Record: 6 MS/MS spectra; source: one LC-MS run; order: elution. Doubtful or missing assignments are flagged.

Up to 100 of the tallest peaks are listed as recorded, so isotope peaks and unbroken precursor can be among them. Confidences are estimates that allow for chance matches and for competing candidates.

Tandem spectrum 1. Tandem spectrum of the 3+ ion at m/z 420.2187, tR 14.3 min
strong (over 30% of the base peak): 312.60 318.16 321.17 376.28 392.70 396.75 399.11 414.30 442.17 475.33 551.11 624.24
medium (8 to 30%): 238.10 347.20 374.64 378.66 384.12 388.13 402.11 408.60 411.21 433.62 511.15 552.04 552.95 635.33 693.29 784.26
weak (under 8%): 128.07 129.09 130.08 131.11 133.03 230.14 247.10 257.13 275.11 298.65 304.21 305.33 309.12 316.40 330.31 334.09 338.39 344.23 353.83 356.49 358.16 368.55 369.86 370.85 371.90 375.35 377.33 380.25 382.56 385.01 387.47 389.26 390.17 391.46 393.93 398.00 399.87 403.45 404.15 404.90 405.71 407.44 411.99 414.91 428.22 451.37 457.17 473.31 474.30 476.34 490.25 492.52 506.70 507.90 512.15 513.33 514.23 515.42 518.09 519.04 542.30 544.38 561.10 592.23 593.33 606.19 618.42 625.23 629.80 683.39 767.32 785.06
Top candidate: HSDGNLC(+57.02)VK(+229.16), 99%
Calculated mass: 1257.6339 Da; Order not shown by the fragments: H1-N5
Peak identities: y2^2 = 238.10; b6^2 = 312.60; y3^2 = 318.16; y4^2 = 374.64; y1 = 376.28; y1 13C = 377.33; b7-NH3^2 or b7-H2O^2 = 384.12; b7^2 = 392.70; prec-H2O^3 = 414.30; b8-NH3^2 or b8-H2O^2 = 433.62; b8^2 = 442.17; y2 = 475.33; y2 13C = 476.34; b5 = 511.15; b5 13C = 512.15; b6-H2O = 606.19; b6 = 624.24; b6 13C = 625.23; y3 = 635.33; b7 = 784.26

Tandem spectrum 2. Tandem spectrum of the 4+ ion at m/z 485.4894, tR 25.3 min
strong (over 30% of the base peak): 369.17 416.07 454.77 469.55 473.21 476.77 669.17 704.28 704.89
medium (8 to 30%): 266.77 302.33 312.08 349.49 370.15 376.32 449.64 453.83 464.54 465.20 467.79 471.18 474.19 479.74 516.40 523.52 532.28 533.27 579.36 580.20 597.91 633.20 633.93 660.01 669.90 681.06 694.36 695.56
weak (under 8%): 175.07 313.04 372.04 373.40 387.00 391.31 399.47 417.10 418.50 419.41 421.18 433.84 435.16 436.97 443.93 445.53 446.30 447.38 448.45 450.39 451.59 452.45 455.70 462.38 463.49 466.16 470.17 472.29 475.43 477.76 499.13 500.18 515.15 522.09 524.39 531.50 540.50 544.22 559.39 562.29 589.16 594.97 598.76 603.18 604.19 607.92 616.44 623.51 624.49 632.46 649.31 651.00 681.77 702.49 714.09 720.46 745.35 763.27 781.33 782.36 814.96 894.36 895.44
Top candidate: (+229.16)-EGYN(+0.98)SIHYAAAYGHR, 98%
Calculated mass: 1937.9223 Da; Order not shown by the fragments: E1-Y3
Peak identities: y1 = 175.07; y4^2 = 266.77; y5^2 = 302.33; y2 = 312.08; y9^3 = 349.49; y3 = 369.17; y3 13C = 370.15; y11^3 or b2 = 416.07; y8^2 = 454.77; b7^2 = 516.40; y9^2 = 523.52; y4 = 532.28; y4 13C = 533.27; b3 = 579.36; b8^2 = 597.91; b9^2 = 633.20; b10-H2O^2 = 660.01; b10^2 = 669.17; y12^2 = 681.06; b4 = 694.36; b11^2 = 704.28; y7 = 745.35; b5 = 781.33; b6 = 894.36

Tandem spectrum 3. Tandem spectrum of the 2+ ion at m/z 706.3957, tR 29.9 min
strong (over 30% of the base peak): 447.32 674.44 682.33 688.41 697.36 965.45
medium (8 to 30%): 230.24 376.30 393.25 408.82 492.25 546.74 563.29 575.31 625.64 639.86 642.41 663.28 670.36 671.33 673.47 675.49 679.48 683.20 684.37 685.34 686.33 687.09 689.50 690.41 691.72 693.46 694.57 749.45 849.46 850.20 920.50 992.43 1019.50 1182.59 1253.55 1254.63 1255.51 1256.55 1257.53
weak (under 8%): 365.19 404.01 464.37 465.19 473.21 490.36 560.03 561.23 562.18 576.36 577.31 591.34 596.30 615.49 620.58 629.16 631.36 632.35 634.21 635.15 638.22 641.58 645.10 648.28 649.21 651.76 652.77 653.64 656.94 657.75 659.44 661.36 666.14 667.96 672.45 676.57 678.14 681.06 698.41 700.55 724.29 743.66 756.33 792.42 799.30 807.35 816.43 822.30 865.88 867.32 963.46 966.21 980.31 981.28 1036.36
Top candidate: (+229.16)-YVAGETN(+0.98)AK(+229.16), 99%
Calculated mass: 1410.7760 Da; Order not shown by the fragments: T6-N7
Peak identities: a1 = 365.19; y1 = 376.30; b1 = 393.25; y2 = 447.32; a2 = 464.37; b2 = 492.25; b3 = 563.29; y4 = 663.28; prec-H2O^2 = 697.36; b5 = 749.45; y5 = 792.42; y6 = 849.46; y7 = 920.50; b7 = 965.45; y8 or b8-NH3 = 1019.50

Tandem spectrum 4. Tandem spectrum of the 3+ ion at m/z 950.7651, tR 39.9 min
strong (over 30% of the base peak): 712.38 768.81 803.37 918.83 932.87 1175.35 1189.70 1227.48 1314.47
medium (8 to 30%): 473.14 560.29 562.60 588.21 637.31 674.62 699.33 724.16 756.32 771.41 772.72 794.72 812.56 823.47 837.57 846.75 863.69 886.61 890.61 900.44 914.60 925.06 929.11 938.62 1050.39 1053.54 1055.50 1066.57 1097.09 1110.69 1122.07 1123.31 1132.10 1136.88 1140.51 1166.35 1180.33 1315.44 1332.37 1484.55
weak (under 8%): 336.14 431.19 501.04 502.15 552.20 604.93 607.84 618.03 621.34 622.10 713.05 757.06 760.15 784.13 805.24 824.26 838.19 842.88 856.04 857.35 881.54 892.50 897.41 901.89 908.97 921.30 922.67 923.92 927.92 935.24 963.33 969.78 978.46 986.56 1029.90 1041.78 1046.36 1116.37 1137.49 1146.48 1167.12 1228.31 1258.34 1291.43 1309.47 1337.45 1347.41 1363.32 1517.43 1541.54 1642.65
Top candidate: (+229.16)-SNMHFTSSSTGGLSSSQSSYS(+27.99)PSNR, 50% or (+229.16)-SNMHFTSSSTGGLSSSQSSYSPS(+27.99)NR, 15% or (+229.16)-SNMHFTSSSTGGLSSSQSS(+27.99)YSPSNR, 15% or another sequence or form, 20%
The site of the modification is ambiguous.
Peak identities, taking the likeliest candidate: b2 = 431.19; y4 = 473.14; y5 = 588.21; b4 = 699.33; b12^2 = 712.38; b13^2 = 768.81; y15^2 = 771.41; b14-H2O^2 = 803.37; b14^2 = 812.56; y7 = 838.19; b15-H2O^2 = 846.75; b15^2 = 856.04; y18^2 = 908.97; b17^2 = 963.33; b19^2 = 1050.39; b20^2 = 1132.10; y10 = 1140.51; b21^2 = 1189.70; y11 = 1227.48; y11 13C = 1228.31; b10-H2O = 1291.43; b10 = 1309.47; y12 = 1314.47; y12 13C = 1315.44; y14 = 1484.55; y15 = 1541.54; y16 = 1642.65

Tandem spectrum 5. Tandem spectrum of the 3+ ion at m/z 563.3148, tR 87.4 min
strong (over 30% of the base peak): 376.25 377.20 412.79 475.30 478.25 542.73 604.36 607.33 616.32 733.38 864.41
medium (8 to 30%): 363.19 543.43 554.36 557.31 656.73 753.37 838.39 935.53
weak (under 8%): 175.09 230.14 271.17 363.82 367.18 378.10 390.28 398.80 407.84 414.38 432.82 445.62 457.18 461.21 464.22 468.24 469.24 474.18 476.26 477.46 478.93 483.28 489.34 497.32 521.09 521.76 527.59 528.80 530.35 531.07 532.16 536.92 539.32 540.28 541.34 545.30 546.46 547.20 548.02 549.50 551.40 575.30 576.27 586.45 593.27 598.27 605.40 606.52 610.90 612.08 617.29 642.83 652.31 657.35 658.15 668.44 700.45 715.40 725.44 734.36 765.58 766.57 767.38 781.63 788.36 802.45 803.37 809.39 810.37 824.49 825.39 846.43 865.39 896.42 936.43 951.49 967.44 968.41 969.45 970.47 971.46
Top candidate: (+229.16)-ALMAHAMEEVK(+229.16), 99%
Calculated mass: 1686.9203 Da; Order not shown by the fragments: A1-M3
Peak identities: y1 = 376.25; b5^2 = 377.20; b6^2 = 412.79; y5^2 = 432.82; y2 = 475.30; y2 13C = 476.26; b7^2 = 478.25; y7^2 = 536.92; b8^2 = 542.73; b3 = 545.30; b3 13C = 546.46; prec-H2O^3 = 557.31; y3 = 604.36; y3 13C = 605.40; b9^2 = 607.33; b4 = 616.32; b4 13C = 617.29; b10^2 = 656.73; y4-H2O = 715.40; y4 = 733.38; y4 13C = 734.36; b5 = 753.37; b6 = 824.49; b6 13C = 825.39; y5 = 864.41; y5 13C = 865.39; y6 = 935.53; y6 13C = 936.43

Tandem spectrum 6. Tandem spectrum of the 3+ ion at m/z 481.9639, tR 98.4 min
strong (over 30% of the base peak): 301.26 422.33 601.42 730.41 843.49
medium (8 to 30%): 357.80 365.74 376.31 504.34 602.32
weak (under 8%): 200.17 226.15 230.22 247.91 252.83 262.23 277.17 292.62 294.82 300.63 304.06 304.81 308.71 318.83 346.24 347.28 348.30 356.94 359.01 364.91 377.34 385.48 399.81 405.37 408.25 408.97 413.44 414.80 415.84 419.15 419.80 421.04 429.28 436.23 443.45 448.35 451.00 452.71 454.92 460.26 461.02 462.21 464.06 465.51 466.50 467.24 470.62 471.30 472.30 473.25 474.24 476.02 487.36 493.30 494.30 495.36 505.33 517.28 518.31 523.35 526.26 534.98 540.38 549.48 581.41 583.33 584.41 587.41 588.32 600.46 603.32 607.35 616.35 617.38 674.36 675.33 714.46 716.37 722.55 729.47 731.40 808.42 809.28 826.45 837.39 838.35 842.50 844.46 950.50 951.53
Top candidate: (+229.16)-MVGVNLPQK(+229.16), 99%
Calculated mass: 1442.8685 Da; Order not shown by the fragments: M1-V2, G3-V4
Peak identities: y3^2 = 301.26; b4^2 = 308.71; y4^2 = 357.80; b5^2 = 365.74; y1 = 376.31; y1 13C = 377.34; y5^2 = 414.80; b6^2 = 422.33; b2 = 460.26; prec-H2O^3 = 476.02; y2 = 504.34; y2 13C = 505.33; b8^2 = 534.98; y3 = 601.42; y3 13C = 602.32; b4 = 616.35; b4 13C = 617.38; b5 = 730.41; b5 13C = 731.40; b6 = 843.49; b6 13C = 844.46

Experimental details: The sample originates from Homo sapiens. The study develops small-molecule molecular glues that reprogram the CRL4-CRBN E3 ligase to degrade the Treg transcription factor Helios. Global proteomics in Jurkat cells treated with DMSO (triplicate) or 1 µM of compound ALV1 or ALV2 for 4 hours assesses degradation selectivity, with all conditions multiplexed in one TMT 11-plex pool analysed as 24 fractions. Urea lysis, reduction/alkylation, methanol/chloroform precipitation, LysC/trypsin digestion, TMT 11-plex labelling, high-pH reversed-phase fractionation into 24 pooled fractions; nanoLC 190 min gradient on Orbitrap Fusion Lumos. Recorded for this sample: run type: fraction series; strain: Jurkat; material: cells; health: T-cell acute lymphoblastic leukemia cell line; time: 4 hours; tmt channels: vehicle (DMSO) x3, ALV1 1 µM, ALV2 1 µM; fraction: 5. The protease here was trypsin. Instrument = Orbitrap Fusion Lumos; fragmentation = CID. The fragment scans are low resolution (about ±0.5 m/z).